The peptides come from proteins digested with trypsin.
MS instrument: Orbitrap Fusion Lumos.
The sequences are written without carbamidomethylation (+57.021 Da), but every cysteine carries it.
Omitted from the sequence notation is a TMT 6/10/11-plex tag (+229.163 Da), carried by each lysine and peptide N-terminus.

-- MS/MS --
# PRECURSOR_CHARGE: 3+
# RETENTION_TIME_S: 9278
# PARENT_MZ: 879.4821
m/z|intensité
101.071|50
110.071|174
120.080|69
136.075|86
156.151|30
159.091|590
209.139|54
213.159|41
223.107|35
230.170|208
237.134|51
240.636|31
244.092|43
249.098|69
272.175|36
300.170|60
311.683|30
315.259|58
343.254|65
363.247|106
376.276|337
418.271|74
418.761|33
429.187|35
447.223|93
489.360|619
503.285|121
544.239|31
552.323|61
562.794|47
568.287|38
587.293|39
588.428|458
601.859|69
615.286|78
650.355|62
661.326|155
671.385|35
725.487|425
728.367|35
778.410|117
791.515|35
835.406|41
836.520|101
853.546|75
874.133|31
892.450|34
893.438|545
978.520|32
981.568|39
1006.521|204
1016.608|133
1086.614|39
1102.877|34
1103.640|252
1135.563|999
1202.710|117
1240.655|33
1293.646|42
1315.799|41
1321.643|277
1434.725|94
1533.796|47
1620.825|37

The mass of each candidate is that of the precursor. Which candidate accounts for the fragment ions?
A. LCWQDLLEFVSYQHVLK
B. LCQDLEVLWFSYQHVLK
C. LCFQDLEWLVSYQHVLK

Answer: C, LCFQDLEWLVSYQHVLK. Count of matched b and y ions: 16 for A, 13 for B and 23 for C.

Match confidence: 0.99
Interpreted peaks:
- imm(Q), 101.07
- imm(H), 110.07
- imm(F), 120.08
- imm(Y), 136.08
- imm(W), 159.09
- int. HV-CO, 209.14
- int. LV, 213.16
- cleaved tag, 230.17
- int. HV, 237.13
- int. QD, 244.09
- int. WL-CO, 272.18
- int. WL, 300.17
- a1+, 315.26
- b1+, 343.25
- y4++, 363.25
- y1+, 376.28
- y5-NH3++, 418.76
- int. YQH, 429.19
- y2+, 489.36
- b2+, 503.29
- int. DLEW, 544.24
- y7++, 552.32
- y3+, 588.43
- y8++, 601.86
- b3+, 650.36
- y4+, 725.49
- b4+, 778.41
- y5-NH3+, 836.52
- y5+, 853.55
- b5+, 893.44
- b6+, 1006.52
- y6+, 1016.61
- y7-NH3+, 1086.61
- y7+, 1103.64
- b7+, 1135.56
- y8+, 1202.71
- a8+, 1293.65
- y9+, 1315.80
- b8+, 1321.64
- b9+, 1434.73
- b10+, 1533.80
- b11+, 1620.83